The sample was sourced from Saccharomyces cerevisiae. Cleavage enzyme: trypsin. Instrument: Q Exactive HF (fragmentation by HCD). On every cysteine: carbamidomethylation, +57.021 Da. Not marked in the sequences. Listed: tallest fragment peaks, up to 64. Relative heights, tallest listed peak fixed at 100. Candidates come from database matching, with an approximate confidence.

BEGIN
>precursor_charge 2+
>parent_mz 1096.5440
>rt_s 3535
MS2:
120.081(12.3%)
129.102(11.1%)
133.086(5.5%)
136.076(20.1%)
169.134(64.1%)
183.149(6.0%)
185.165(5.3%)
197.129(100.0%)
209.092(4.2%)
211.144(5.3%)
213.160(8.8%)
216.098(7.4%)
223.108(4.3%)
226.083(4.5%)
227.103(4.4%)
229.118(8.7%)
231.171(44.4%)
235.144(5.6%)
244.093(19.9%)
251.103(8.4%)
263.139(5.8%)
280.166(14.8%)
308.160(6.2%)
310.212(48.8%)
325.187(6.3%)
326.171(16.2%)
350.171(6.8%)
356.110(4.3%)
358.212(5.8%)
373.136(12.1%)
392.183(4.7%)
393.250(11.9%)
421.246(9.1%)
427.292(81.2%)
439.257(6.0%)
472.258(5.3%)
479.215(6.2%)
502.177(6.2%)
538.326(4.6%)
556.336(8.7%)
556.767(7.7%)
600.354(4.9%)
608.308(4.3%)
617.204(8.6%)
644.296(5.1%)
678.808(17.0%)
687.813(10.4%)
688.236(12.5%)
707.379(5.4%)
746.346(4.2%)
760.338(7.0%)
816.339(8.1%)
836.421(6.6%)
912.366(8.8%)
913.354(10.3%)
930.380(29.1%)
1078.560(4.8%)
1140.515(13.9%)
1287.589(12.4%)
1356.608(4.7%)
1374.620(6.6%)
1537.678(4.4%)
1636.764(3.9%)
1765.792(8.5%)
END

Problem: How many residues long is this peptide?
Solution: A total of 19 residues.

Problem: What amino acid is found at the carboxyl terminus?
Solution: Valine, V.

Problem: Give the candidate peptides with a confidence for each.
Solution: NEEEDAKNPLFSYVEPVLV (confidence 99%)

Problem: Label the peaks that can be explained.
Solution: immonium F (120.081) | immonium Y (136.076) | int PV-CO (169.134) | int PL-CO (183.149) | int PV (197.129) | int EP-H2O (209.092) | int PL (211.144) | y2-H2O+ (213.160) | a2+ (216.098) | int SY-CO (223.108) | b2-H2O+ (226.083) | int EP (227.103) | int VE (229.118) | y2+ (231.171) | int YV-CO (235.144) | b2+ (244.093) | int SY (251.103) | int YV (263.139) | int VEP-H2O (308.160) | int PVL (310.212) | int NPL (325.187) | int VEP (326.171) | int SYV (350.171) | b3-NH3+ (356.110) | int PLF (358.212) | b3+ (373.136) | int YVE (392.183) | y4+ (427.292) | int EPVL (439.257) | int NPLF (472.258) | int SYVE (479.215) | b4+ (502.177) | y5-H2O+ (538.326) | y5+ (556.336) | int PLFSY (608.308) | b5+ (617.204) | b11++ (644.296) | b12-H2O++ (678.808) | b12++ (687.813) | b6+ (688.236) | int PLFSYV (707.379) | b13-H2O++ (760.338) | b7+ (816.339) | b8-H2O+ (912.366) | b8-NH3+ (913.354) | b8+ (930.380) | b10+ (1140.515) | b11+ (1287.589) | b12-H2O+ (1356.608) | b12+ (1374.620) | b13+ (1537.678) | b14+ (1636.764) | b15+ (1765.792)

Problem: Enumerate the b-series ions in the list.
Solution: b2, b3, b4, b5, b6, b7, b8, b10, b11, b12, b13, b14 and b15.

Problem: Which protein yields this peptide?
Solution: Large ribosomal subunit protein eL31A (RPL31A, P0C2H8), residues 80 to 98 (not unique: other genes encoding it, 1).